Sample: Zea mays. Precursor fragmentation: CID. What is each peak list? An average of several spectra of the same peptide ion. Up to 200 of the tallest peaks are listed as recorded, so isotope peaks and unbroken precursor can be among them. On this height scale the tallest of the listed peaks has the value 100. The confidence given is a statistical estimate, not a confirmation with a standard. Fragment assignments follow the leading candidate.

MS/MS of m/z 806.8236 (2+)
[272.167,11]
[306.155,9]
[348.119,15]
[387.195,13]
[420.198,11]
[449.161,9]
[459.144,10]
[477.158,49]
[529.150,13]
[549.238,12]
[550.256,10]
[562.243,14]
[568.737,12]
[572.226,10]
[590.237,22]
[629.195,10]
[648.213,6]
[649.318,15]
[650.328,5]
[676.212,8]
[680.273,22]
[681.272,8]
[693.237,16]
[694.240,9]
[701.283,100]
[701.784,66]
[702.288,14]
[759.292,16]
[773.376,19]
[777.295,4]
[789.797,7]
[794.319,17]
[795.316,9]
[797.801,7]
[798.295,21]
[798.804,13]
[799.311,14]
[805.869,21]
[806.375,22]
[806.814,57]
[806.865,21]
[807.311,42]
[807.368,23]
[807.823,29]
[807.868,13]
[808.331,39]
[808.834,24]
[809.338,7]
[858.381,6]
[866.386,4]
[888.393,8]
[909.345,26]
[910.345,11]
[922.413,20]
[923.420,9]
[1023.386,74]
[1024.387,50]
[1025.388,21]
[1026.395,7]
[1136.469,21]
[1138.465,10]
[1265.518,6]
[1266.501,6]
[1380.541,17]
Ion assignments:
306.155 y2
420.198 y3
549.238 y4
680.273 y5
794.319 y6
909.345 y7
1023.386 y8
1136.469 y9
568.737 y9 2+
1265.518 y10
1380.541 y11
348.119 b3
477.158 b4
590.237 b5
777.295 y6-NH3
459.144 b4-H2O
572.226 b5-H2O
449.161 a4
562.243 a5
797.801 precursor-H2O 2+
798.295 precursor-NH3 2+
806.814 precursor 2+
681.272 y5 13C
795.316 y6 13C
798.804 precursor-NH3 2+ 13C
799.311 precursor-NH3 2+ 13C2
807.311 precursor 2+ 13C
807.823 precursor 2+ 13C2
808.331 precursor 2+ 13C3
910.345 y7 13C
1024.387 y8 13C
1025.388 y8 13C2
1026.395 y8 13C3
1266.501 y10 13C
Sequences that fit:
- TMDEINDNMENMR (99%)
Chemical formula: C61H101N19O26S3 | Matched intensity: 57% | Order taken from the database: T1-M2, M12-R13